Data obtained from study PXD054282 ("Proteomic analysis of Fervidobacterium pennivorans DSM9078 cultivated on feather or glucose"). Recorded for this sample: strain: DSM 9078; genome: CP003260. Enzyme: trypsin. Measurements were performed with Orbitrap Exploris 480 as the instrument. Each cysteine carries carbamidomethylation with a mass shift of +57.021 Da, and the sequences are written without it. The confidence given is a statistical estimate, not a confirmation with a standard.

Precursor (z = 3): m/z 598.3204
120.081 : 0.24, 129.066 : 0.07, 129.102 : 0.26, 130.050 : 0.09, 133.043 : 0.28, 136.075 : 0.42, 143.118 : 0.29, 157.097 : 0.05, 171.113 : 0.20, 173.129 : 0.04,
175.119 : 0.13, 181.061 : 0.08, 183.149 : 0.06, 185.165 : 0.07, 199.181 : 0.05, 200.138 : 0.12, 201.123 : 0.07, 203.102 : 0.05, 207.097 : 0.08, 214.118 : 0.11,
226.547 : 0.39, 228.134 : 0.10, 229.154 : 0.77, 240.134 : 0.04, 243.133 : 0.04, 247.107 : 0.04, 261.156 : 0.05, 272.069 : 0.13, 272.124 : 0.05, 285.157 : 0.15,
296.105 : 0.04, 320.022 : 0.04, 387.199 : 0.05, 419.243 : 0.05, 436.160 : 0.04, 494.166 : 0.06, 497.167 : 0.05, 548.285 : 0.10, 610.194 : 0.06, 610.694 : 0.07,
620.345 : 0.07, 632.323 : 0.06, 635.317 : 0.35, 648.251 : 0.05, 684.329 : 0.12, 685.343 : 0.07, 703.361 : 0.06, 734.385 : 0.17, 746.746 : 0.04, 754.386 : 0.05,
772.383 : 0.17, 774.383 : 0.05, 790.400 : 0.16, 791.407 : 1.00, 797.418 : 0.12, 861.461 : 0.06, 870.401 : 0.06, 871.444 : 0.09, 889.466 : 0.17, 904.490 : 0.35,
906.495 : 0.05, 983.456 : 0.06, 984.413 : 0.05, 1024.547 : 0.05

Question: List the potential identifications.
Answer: TKDSSLASVIGVSELMR (confidence 99%)

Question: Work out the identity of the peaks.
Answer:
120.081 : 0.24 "unknown", 129.066 : 0.07 "unknown", 129.102 : 0.26 "unknown", 130.050 : 0.09 "unknown", 133.043 : 0.28 "unknown", 136.075 : 0.42 "unknown", 143.118 : 0.29 "unknown", 157.097 : 0.05 "unknown", 171.113 : 0.20 "unknown", 173.129 : 0.04 "unknown",
175.119 : 0.13 "y1", 181.061 : 0.08 "unknown", 183.149 : 0.06 "unknown", 185.165 : 0.07 "unknown", 199.181 : 0.05 "unknown", 200.138 : 0.12 "unknown", 201.123 : 0.07 "unknown", 203.102 : 0.05 "unknown", 207.097 : 0.08 "unknown", 214.118 : 0.11 "unknown",
226.547 : 0.39 "unknown", 228.134 : 0.10 "unknown", 229.154 : 0.77 "unknown", 240.134 : 0.04 "unknown", 243.133 : 0.04 "unknown", 247.107 : 0.04 "unknown", 261.156 : 0.05 "unknown", 272.069 : 0.13 "unknown", 272.124 : 0.05 "unknown", 285.157 : 0.15 "unknown",
296.105 : 0.04 "unknown", 320.022 : 0.04 "unknown", 387.199 : 0.05 "y7-H2O++", 419.243 : 0.05 "y3", 436.160 : 0.04 "unknown", 494.166 : 0.06 "unknown", 497.167 : 0.05 "unknown", 548.285 : 0.10 "y4", 610.194 : 0.06 "unknown", 610.694 : 0.07 "unknown",
620.345 : 0.07 "unknown", 632.323 : 0.06 "b6", 635.317 : 0.35 "y5", 648.251 : 0.05 "unknown", 684.329 : 0.12 "unknown", 685.343 : 0.07 "unknown", 703.361 : 0.06 "b7", 734.385 : 0.17 "y6", 746.746 : 0.04 "unknown", 754.386 : 0.05 "unknown",
772.383 : 0.17 "b8-H2O", 774.383 : 0.05 "y7-NH3", 790.400 : 0.16 "b8", 791.407 : 1.00 "y7", 797.418 : 0.12 "unknown", 861.461 : 0.06 "a9", 870.401 : 0.06 "unknown", 871.444 : 0.09 "b9-H2O", 889.466 : 0.17 "b9", 904.490 : 0.35 "y8",
906.495 : 0.05 "unknown", 983.456 : 0.06 "unknown", 984.413 : 0.05 "unknown", 1024.547 : 0.05 "unknown"

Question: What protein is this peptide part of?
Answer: Amino acid ABC transporter membrane protein, PAAT family (Ferpe_1207, H9UCQ2), residues 156 to 172.

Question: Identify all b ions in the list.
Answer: b6, b7, b8 and b9.

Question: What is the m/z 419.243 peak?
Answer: The signal at m/z 419.243 corresponds to y3, namely the last 3 residues (LMR), charge 1+.

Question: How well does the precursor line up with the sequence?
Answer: The calculated value is m/z 598.3206, and the resulting error is -0.4 ppm.